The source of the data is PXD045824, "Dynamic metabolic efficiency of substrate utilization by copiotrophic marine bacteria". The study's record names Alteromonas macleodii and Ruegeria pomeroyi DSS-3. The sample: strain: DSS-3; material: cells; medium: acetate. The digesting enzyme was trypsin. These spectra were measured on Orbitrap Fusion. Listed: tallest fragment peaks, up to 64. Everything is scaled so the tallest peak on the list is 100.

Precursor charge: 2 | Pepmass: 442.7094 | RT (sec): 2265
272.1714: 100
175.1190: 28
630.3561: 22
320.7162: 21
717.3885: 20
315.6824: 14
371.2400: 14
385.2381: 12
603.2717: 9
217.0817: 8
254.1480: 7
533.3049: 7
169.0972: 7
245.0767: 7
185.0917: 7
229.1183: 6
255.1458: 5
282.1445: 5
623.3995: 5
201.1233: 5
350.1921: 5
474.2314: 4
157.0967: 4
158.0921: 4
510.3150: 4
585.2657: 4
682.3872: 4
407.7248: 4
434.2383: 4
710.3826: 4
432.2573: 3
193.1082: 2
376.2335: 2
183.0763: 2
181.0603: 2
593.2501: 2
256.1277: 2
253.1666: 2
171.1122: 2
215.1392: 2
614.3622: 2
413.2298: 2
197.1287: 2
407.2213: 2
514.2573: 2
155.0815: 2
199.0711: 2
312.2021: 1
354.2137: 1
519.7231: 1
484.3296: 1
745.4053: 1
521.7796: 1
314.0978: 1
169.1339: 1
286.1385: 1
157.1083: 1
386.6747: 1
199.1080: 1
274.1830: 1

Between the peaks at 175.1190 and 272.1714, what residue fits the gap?
The spacing comes out at 97.0524. That corresponds to proline (P), residue mass 97.0528.

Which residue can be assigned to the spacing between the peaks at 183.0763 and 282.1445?
The gap equals 99.0682 and corresponds to valine (V), which has a residue mass of 99.0684.

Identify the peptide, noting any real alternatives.
[Gln->pyro-Glu]-QAVESDPR
Match confidence: secure
Next best: -

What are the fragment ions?
272.17 y2
175.12 y1
603.27 y5
217.08 internal ES
254.15 a3
229.12 internal VE
255.15 y2-17
282.14 b3
201.12 internal VE-28
474.23 y4
158.09 y1-17
585.27 y5-18
183.08 b2
171.11 internal AV
155.08 a2
199.07 internal ES-18
157.11 y1-18
Further peaks fit a co-eluting peptide: APSPTSVAR (2+, m/z 443.24): b2 169.10, b3 256.13, y4 432.26, y5 533.30, y6 630.36, y7 717.39